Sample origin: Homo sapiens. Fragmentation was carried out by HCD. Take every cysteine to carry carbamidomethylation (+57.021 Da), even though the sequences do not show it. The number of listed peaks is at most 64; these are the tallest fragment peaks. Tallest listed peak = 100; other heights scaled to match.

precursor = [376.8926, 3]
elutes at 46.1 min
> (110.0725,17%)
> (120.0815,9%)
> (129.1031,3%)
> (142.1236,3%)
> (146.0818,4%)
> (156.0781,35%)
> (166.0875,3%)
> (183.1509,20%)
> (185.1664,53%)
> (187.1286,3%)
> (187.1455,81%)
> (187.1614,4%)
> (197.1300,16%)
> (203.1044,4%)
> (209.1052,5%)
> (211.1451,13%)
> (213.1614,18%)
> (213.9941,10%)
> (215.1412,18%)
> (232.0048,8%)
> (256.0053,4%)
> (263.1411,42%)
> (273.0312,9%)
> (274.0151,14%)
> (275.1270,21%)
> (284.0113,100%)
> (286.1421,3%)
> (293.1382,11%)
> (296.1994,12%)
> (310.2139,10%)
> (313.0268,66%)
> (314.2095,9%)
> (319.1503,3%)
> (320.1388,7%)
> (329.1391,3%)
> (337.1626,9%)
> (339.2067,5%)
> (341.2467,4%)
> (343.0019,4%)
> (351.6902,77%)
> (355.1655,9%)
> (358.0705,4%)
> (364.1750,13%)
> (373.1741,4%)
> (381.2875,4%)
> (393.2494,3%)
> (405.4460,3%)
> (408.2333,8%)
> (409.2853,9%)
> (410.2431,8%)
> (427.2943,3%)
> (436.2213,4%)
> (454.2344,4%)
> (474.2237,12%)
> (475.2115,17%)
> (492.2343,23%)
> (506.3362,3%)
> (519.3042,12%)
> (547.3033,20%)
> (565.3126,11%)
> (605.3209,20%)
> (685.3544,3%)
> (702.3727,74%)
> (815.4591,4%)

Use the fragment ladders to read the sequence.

A neutral mass of 1127.656 Da follows from the precursor at m/z 376.8926 with charge 3+.

y-ion ladder, read starting at the C-terminus, from H2O plus a proton (19.018):
y1 156.0781: +137.0603 = H
y2 293.1382: +137.0601 = H
y3 364.1750: +71.0368 = A
y4 492.2343: +128.0593 = Q
y5 605.3209: +113.0866 = L/I
y6 702.3727: +97.0518 = P
y7 815.4591: +113.0864 = L/I
Subtracting the last y ion from MH+: 313.20 = an open gap

Here is the b series, read from the N-terminus and starting from a proton (1.007):
b2 213.1614: +212.1541 = a mass that would fit L/I + V
b3 314.2095: +101.0481 = T
b4 427.2943: +113.0848 = L/I

These singly charged ions give only part of the sequence: [212.1541 Da]TLPLQAHH. Mass does not tell L from I, so L stands for either.

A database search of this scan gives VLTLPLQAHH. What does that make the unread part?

- VL: calculated 212.152, observed 212.1541
Total: 1127.645 Da calculated, 1127.656 Da from the precursor.

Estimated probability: 0.99
Annotated peaks:
187.1455	int. LT-28
351.6902	y6^2
702.3727	y6
185.1664	a2
156.0781	y1
492.2343	y4
275.1270	y2-18
547.3033	int. PLQAH
605.3209	y5
183.1509	int. LP-28
213.1614	b2
215.1412	int. LT
110.0725	immonium H
475.2115	y4-17
197.1300	int. LT-18
364.1750	y3
211.1451	int. LP
474.2237	y4-18
296.1994	b3-18
293.1382	y2
409.2853	b4-18
314.2095	b3
337.1626	int. QAH
410.2431	int. PLQA
408.2333	y7^2
209.1052	int. AH
339.2067	int. PLQ
815.4591	y7
427.2943	b4
506.3362	b5-18